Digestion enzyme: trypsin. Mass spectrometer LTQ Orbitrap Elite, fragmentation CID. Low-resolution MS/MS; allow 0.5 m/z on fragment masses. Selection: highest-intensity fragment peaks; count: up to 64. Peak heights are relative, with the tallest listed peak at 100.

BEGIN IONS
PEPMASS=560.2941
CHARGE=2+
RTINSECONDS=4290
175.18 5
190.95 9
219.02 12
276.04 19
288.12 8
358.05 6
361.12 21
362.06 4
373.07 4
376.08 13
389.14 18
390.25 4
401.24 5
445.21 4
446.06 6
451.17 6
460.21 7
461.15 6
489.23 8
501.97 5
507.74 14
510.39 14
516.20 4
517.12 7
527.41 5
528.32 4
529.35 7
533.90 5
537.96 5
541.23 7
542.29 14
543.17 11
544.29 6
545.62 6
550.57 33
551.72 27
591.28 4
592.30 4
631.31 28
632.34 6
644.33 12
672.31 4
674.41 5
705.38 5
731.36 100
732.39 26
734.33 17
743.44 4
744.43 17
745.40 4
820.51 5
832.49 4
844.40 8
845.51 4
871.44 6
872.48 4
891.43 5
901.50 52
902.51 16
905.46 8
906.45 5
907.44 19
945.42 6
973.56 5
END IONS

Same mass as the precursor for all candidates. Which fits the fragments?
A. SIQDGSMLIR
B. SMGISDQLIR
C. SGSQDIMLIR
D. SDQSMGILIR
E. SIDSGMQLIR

SMGISDQLIR, listed as B.

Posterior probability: 0.99
Ion assignments: 731.36: y6, 901.50: y8, 732.39: y6 isotope, 361.12: a4, 276.04: b3, 389.14: b4, 902.51: y8 isotope, 507.74: y9-H2O(2+), 644.33: y5, 219.02: b2, 190.95: a2, 844.40: y7, 288.12: y2, 529.35: y4, 451.17: y8(2+), 945.42: b9, 401.24: y3, 175.18: y1, 390.25: b4 isotope, 591.28: b6, 845.51: y7 isotope